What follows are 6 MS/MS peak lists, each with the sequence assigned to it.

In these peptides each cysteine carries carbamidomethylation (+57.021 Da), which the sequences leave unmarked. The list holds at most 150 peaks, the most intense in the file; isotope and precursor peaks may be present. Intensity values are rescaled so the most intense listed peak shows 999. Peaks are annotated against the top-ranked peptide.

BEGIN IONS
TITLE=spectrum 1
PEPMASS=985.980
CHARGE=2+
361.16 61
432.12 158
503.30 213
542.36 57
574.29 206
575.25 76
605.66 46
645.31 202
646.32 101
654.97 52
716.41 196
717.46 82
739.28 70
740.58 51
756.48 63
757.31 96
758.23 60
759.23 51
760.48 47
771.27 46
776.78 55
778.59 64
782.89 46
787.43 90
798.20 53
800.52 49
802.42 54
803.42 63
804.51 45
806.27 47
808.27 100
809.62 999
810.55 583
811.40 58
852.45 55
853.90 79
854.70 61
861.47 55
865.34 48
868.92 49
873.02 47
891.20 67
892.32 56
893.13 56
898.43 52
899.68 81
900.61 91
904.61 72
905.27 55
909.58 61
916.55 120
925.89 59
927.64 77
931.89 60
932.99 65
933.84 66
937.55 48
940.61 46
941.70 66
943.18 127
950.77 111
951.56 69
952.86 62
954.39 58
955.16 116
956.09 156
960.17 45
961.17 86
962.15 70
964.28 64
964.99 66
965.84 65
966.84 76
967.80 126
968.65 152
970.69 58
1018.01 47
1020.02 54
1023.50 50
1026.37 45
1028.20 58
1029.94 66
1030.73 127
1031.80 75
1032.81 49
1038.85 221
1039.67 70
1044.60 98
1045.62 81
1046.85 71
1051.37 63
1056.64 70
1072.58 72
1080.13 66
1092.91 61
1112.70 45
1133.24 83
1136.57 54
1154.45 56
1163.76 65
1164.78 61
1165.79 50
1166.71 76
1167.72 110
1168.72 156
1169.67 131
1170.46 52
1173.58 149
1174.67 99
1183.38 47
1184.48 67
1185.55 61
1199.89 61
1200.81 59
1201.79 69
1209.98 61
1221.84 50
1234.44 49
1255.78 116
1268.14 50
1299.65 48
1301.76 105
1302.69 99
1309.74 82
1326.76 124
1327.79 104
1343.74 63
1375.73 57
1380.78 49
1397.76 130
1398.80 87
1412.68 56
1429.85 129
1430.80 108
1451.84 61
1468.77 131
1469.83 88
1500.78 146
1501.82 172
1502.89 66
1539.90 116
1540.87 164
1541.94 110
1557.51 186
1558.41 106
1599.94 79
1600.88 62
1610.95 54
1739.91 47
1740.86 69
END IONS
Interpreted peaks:
361.16 y(3)
503.30 y(5)
542.36 b(6)
574.29 y(6)
575.25 y(6) isotope
645.31 y(7)
646.32 y(7) isotope
716.41 y(8)
717.46 y(8) isotope
787.43 y(9)
909.58 b(9)-18
916.55 y(10)
927.64 b(9)
1044.60 y(11)
1045.62 y(11) isotope
1173.58 y(12)
1174.67 y(12) isotope
1255.78 b(12)
1301.76 y(13)
1302.69 y(13) isotope
1309.74 b(13)-17
1326.76 b(13)
1327.79 b(13) isotope
1380.78 b(14)-17
1397.76 b(14)
1398.80 b(14) isotope
1412.68 y(14)-17
1429.85 y(14)
1430.80 y(14) isotope
1468.77 b(15)
1469.83 b(15) isotope
1500.78 y(15)
1539.90 b(16)
1610.95 b(17)
1739.91 b(18)
ID: TAAQVAQQEQEAAAAAAEGR [99%]
Explained intensity: 28%
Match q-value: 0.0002
From protein: Paf1 complex component (CHLRE_12g520250v5, A0A2K3D431)
Location: 395-414
Neutral mass: 1969.945 Da

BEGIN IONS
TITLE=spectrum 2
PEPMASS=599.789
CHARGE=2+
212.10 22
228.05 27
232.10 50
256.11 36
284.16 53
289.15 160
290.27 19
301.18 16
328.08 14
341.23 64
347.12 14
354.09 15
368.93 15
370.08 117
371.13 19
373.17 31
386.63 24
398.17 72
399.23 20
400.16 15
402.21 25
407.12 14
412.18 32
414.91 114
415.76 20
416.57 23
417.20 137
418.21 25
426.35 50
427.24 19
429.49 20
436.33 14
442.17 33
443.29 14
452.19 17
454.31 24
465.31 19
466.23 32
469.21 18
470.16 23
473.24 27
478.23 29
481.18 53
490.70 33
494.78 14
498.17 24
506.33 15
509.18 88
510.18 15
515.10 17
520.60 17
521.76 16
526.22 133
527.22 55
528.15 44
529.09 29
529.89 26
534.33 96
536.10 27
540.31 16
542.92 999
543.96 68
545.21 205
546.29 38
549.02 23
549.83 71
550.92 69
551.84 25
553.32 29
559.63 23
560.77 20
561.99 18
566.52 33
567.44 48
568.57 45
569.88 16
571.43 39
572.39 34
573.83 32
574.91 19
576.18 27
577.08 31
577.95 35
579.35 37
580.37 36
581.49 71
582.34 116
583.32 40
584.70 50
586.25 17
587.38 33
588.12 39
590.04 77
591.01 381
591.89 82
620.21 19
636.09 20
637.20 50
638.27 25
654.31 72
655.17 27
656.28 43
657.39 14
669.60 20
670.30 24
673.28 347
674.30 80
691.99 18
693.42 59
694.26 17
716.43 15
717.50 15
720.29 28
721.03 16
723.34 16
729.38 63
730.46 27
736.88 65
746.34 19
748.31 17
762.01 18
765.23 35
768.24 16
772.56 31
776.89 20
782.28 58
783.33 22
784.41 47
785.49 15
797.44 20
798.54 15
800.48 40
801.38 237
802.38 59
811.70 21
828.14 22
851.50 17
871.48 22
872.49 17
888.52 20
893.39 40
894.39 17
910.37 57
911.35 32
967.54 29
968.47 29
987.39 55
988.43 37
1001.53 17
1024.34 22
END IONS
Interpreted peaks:
212.10 b(3)
232.10 y(2)
289.15 y(3)
370.08 a(4)
398.17 b(4)
417.20 y(4)
418.21 y(4) isotope
509.18 b(5)-17
510.18 b(5)-17 isotope
526.22 b(5)
542.92 y(9)^2
545.21 y(5)
546.29 y(5) isotope
591.01 precursor-18^2
654.31 b(6)
655.17 b(6) isotope
656.28 y(6)-17
657.39 y(6)-17 isotope
673.28 y(6)
674.30 y(6) isotope
782.28 b(7)
801.38 y(7)
802.38 y(7) isotope
893.39 b(8)-17
894.39 b(8)-17 isotope
910.37 b(8)
911.35 b(8) isotope
1024.34 b(10)
ID: GGPWQQQQGGR [99%]
Explained intensity: 48%
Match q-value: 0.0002
From protein: Uncharacterized protein (CHLRE_06g254600v5, A0A2K3DM91)
Location: 144-154
Neutral mass: 1197.563 Da

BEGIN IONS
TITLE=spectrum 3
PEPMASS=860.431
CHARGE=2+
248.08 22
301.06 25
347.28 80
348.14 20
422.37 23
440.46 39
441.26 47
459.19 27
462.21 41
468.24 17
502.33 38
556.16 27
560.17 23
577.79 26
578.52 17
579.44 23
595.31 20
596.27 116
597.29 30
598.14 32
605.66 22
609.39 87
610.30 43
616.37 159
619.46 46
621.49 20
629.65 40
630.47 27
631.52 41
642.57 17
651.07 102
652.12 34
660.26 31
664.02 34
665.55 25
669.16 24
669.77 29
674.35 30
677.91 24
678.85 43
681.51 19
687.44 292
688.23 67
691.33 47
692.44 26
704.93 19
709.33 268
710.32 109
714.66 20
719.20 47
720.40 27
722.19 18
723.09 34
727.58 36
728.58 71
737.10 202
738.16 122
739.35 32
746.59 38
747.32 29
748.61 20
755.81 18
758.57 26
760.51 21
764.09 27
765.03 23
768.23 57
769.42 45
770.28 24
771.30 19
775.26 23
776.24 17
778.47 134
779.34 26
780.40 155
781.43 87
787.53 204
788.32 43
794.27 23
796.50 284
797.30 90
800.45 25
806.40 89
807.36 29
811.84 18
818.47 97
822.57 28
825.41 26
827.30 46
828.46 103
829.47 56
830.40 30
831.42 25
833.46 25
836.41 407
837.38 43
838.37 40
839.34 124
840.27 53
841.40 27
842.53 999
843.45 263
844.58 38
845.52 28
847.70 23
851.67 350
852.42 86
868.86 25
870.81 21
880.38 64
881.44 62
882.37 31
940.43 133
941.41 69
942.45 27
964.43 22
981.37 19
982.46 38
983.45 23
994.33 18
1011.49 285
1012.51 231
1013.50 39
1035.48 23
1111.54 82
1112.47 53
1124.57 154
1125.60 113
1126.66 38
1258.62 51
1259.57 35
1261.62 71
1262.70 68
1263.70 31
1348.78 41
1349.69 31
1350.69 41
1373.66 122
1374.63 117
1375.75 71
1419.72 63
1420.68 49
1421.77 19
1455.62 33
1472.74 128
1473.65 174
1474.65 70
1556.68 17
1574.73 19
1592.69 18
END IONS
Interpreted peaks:
248.08 y(2)
301.06 b(3)
347.28 y(3)
459.19 b(5)
462.21 y(4)
596.27 b(6)
597.29 b(6) isotope
609.39 y(5)
610.30 y(5) isotope
687.44 b(13)^2
691.33 b(7)-18
709.33 b(7)
710.32 b(7) isotope
737.10 b(14)^2
780.40 b(8)
781.43 b(8) isotope
787.53 b(15)^2 or y(15)-18^2
796.50 y(15)^2
839.34 y(7)
840.27 y(7) isotope
851.67 precursor-18^2
881.44 b(9)
882.37 b(9) isotope
940.43 y(8)
941.41 y(8) isotope
964.43 b(10)-18
982.46 b(10)
983.45 b(10) isotope
1011.49 y(9)
1012.51 y(9) isotope
1111.54 b(11)
1112.47 b(11) isotope
1124.57 y(10)
1125.60 y(10) isotope
1258.62 b(12)
1259.57 b(12) isotope
1261.62 y(11)
1262.70 y(11) isotope
1373.66 b(13)
1374.63 b(13) isotope
1419.72 y(13)
1420.68 y(13) isotope
1455.62 b(14)-17
1472.74 b(14)
1556.68 b(15)-17
ID: KGDASHLATTEFDVTK [99%]
Explained intensity: 45%
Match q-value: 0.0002
Neutral mass: 1718.847 Da

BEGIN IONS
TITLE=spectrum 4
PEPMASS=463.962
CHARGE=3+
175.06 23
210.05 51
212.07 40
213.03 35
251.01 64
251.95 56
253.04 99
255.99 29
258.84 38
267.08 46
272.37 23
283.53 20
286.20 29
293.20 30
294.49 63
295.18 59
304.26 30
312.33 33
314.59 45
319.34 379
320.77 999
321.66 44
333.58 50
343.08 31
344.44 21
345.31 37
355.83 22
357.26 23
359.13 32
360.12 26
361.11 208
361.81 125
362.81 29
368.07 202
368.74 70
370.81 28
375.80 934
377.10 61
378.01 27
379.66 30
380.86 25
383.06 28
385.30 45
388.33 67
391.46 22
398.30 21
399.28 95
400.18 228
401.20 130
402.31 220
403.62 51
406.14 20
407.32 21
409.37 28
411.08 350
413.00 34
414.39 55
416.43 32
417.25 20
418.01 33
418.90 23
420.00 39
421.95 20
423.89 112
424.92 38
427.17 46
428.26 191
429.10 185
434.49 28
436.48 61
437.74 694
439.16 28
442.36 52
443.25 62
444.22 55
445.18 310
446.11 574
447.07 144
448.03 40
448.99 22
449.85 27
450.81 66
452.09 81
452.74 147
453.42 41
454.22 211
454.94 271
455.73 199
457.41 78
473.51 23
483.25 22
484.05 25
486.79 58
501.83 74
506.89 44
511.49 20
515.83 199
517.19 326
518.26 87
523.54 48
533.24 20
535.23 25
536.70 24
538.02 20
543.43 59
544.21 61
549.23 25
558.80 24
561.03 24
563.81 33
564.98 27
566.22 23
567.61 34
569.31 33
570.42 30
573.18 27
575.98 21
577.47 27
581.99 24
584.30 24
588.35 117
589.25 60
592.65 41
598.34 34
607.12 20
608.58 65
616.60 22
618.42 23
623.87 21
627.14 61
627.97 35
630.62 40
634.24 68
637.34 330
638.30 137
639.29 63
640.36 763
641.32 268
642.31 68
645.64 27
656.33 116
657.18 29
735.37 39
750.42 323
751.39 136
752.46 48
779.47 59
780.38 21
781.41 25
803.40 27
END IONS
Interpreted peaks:
175.06 y(1)
253.04 b(2)-18
319.34 b(6)^2
320.77 y(6)^2
368.07 b(3)
375.80 b(7)^2
637.34 b(6)
638.30 b(6) isotope
640.36 y(6)
641.32 y(6) isotope
750.42 b(7)
751.39 b(7) isotope
ID: RNPVVAIPVVVAR [90%]
Explained intensity: 32%
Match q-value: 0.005
From protein: Histone deacetylase interacting domain-containing protein (CHLRE_03g180800v5, A0A2K3DXQ9)
Location: 518-530
Neutral mass: 1388.864 Da

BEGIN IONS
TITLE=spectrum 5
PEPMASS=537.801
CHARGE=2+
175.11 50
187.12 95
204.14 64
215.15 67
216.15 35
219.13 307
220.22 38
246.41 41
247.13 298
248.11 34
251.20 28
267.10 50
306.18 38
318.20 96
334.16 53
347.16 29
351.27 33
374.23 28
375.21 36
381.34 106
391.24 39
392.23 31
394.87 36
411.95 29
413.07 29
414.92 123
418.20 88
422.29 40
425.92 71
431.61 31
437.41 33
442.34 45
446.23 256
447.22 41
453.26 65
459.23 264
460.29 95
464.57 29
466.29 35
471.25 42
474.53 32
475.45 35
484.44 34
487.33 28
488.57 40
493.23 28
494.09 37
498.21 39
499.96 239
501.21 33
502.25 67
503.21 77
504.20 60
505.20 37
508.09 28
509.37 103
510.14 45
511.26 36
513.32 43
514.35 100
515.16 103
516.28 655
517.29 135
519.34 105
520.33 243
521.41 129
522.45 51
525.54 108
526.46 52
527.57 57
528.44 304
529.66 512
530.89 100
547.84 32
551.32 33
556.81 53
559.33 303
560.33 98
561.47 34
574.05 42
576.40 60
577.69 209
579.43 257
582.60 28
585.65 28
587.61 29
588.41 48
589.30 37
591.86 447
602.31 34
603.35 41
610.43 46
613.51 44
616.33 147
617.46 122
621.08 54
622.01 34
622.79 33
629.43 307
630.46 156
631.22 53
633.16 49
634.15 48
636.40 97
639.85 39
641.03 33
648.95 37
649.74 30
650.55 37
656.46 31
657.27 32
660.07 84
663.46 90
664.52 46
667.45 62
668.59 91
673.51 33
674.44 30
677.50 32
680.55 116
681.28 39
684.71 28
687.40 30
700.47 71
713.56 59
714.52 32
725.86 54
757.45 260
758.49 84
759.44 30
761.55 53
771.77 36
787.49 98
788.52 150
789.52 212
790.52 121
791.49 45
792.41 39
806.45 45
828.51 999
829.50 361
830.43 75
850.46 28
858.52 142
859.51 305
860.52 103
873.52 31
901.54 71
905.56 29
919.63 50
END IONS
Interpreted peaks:
219.13 a(2)
247.13 b(2)
318.20 b(3)
375.21 b(4)
414.92 y(9)^2
418.20 a(5)
446.23 b(5)
447.22 b(5) isotope
459.23 y(4)
460.29 y(4) isotope
516.28 y(5)
517.29 y(5) isotope
528.44 precursor-18^2
529.66 precursor-17^2
559.33 b(6)
560.33 b(6) isotope
616.33 b(7)
629.43 y(6)
630.46 y(6) isotope
700.47 y(7)
757.45 y(8)
758.49 y(8) isotope
828.51 y(9)
829.50 y(9) isotope
ID: FVAGAIGPTNK [99%]
Explained intensity: 42%
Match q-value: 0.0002
From protein: methionine synthase (CHLRE_06g250902v5, A0A2K3DLZ7)
Neutral mass: 1073.587 Da

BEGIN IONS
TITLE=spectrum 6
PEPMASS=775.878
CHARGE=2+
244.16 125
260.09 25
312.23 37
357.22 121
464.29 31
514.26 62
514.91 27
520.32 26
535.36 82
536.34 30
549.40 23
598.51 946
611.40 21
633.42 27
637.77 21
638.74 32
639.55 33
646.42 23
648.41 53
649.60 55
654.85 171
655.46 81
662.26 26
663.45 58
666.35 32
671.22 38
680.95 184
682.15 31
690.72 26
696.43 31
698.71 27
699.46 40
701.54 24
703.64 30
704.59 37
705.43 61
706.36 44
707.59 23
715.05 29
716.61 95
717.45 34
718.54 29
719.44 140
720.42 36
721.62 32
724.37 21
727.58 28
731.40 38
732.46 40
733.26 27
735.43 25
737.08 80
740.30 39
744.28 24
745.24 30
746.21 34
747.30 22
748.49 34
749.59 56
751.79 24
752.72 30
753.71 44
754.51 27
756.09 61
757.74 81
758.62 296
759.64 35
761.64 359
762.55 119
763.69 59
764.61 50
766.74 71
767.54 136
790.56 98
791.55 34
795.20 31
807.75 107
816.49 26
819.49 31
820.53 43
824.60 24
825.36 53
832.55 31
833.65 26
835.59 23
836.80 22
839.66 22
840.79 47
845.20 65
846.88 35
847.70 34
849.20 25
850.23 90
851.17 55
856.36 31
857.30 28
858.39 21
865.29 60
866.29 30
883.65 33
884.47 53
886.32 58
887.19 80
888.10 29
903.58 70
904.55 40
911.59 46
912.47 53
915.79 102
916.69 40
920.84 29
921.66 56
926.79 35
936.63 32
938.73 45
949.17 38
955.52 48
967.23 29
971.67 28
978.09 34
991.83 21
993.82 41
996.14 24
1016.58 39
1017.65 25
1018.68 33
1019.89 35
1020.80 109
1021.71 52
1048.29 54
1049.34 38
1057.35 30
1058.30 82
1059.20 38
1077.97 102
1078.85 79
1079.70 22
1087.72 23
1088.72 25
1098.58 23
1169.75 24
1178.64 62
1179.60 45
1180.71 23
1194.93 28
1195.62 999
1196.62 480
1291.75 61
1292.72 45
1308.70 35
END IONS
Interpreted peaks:
244.16 y(2)-18
464.29 y(4)
535.36 y(5)
536.34 y(5) isotope
719.44 y(7)
720.42 y(7) isotope
761.64 b(6)
762.55 b(6) isotope
790.56 y(8)
791.55 y(8) isotope
832.55 b(7)
1016.58 b(9)
1017.65 b(9) isotope
1018.68 y(10)
1087.72 b(10)
1178.64 y(11)
1179.60 y(11) isotope
1291.75 y(12)
1292.72 y(12) isotope
ID: MQICDIAAIAAMSR [90%]
Explained intensity: 14%
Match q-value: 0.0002
From protein: cysteine-S-conjugate beta-lyase (CHLRE_16g669550v5, A0A2K3CUB3)
Location: 401-414
Neutral mass: 1549.741 Da

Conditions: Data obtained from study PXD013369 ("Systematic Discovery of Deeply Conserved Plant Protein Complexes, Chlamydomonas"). The origin of the sample is Chlamydomonas reinhardtii. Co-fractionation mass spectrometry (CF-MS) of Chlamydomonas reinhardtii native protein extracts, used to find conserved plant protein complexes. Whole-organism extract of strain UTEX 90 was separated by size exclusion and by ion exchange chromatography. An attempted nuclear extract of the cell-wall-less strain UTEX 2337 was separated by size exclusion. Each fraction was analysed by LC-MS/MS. Peptides were produced with trypsin as the protease. Fragment tolerance: 0.5 m/z.